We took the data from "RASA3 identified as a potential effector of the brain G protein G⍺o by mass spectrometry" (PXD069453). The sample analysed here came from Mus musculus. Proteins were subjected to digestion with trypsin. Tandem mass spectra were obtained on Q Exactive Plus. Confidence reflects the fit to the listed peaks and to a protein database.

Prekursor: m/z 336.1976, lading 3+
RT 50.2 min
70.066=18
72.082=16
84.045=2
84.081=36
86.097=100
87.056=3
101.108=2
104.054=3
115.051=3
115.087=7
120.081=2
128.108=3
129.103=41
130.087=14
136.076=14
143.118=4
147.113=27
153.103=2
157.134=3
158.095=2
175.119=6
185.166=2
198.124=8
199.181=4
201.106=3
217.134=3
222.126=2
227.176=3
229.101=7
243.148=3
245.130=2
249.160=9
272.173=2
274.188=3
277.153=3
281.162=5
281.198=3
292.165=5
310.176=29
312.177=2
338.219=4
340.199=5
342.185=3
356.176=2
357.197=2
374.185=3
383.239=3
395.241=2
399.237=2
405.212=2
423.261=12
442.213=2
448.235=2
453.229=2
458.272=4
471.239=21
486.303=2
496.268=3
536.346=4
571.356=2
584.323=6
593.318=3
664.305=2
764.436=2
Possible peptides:
1) GGKPMIIYK [99%]
PTMs: none; Mass error: +2.8 ppm; Share of listed intensity explained: 77%; Backbone bonds with an ion: 7 of 8; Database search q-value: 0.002; Protein match: Gelsolin (Gsn, P13020); Position in protein: 538-546; Species: Mus musculus; Neutral mass: 1005.571 Da
Explained peaks: 70.066 -> immonium P | 84.081 -> immonium K-NH3 | 86.097 -> immonium L/I | 87.056 -> a2 | 101.108 -> immonium K | 104.054 -> immonium M | 115.051 -> b2 | 129.103 -> y1-H2O | 130.087 -> y1-NH3 | 136.076 -> immonium Y | 147.113 -> y1 | 199.181 -> int. II-CO | 201.106 -> int. PM-CO | 227.176 -> int. II | 229.101 -> int. PM | 243.148 -> b3 | 249.160 -> int. IY-CO | 277.153 -> int. IY | 292.165 -> y2-H2O | 310.176 -> y2 | 340.199 -> b4 | 342.185 -> int. PMI | 357.197 -> int. KPM | 423.261 -> y3 | 453.229 -> b5-H2O | 471.239 -> b5 | 536.346 -> y4 | 584.323 -> b6 | 764.436 -> y6